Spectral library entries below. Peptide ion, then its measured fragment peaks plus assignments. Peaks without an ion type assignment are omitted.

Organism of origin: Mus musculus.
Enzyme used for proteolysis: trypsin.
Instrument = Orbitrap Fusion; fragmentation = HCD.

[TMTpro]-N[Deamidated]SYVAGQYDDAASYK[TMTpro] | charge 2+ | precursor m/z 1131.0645
136.076	9 <Y immonium>
305.215	23 <whole tag>
420.243	100 <b1+>
451.322	58 <y1+>
507.276	24 <b2+>
614.386	26 <y2+>
670.339	26 <b3+>
701.418	39 <y3+>
741.414	13 <a4+>
769.410	28 <b4+>
772.455	9 <y4+>
840.447	21 <b5+>
843.492	14 <y5+>
844.497	14 <y5+ iso1>
958.517	14 <y6+>
1025.516	12 <b7+>
1492.729	9 <y11+>
Confidence: 99%

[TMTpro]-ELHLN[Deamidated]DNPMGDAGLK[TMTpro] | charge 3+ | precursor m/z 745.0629
110.072	30 <H immonium>
305.216	18 <whole tag>
342.706	48 <b3++>
399.249	18 <b4++>
401.152	17 <internal PMGD>
434.261	30 <b1+>
451.324	100 <y1+>
456.763	29 <b5++>
514.276	31 <b6++>
547.345	52 <b2+>
562.786	24 <b7-NH3++>
564.406	15 <y2+>
571.298	72 <b7++>
619.825	27 <b8++>
621.430	26 <y3+>
684.405	42 <b3+>
692.468	30 <y4+>
797.489	15 <b4+>
864.518	43 <y6+>
1092.604	20 <y8+>
1141.584	14 <b7+>
Confidence: 98%

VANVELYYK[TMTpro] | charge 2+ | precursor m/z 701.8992
136.076	9 <Y immonium>
143.118	7 <a2+>
171.113	26 <b2+>
186.088	17 <internal AN>
186.124	23 <internal NV-CO>
214.119	19 <internal NV>
229.119	11 <internal VE>
243.135	8 <internal EL>
257.161	5 <a3+>
268.130	4 <b3-NH3+>
285.156	73 <b3+>
305.215	9 <whole tag>
342.203	7 <internal VEL>
343.162	18 <internal NVE>
356.230	18 <a4+>
384.225	12 <b4+>
414.199	14 <internal ANVE>
451.321	63 <y1+>
456.246	5 <internal NVEL>
496.241	5 <b5-NH3+>
513.268	7 <b5+>
614.385	100 <y2+>
777.448	86 <y3+>
890.532	44 <y4+>
1001.565	8 <y5-H2O+>
1019.575	38 <y5+>
1118.642	7 <y6+>
Confidence: 99%

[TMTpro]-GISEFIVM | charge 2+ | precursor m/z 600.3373
102.055	3 <E immonium>
120.081	47 <F immonium>
150.059	12 <y1+>
173.129	3 <internal IS-CO>
201.124	2 <internal IS>
249.127	15 <y2+>
305.216	4 <whole tag>
362.237	5 <b1+>
447.328	4 <a2+>
475.322	14 <b2+>
544.343	5 <b3-H2O+>
562.354	11 <b3+>
663.401	9 <a4+>
673.385	5 <b4-H2O+>
691.396	100 <b4+>
810.469	23 <a5+>
838.464	86 <b5+>
923.552	4 <a6+>
951.549	15 <b6+>
Confidence: 99%

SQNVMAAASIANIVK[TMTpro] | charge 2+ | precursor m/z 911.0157
186.124	11 <internal NV-CO>
214.119	12 <internal NV>
216.098	56 <b2+>
305.215	11 <whole tag>
313.115	10 <b3-NH3+>
330.142	41 <b3+>
345.160	12 <internal NVM>
401.215	17 <a4+>
429.210	29 <b4+>
451.321	100 <y1+>
550.390	71 <y2+>
663.473	24 <y3+>
702.325	12 <b7+>
773.360	10 <b8+>
777.516	35 <y4+>
848.553	60 <y5+>
961.640	17 <y6+>
1048.669	30 <y7+>
1119.708	28 <y8+>
1190.743	22 <y9+>
1261.776	18 <y10+>
1392.820	15 <y11+>
Confidence: 99%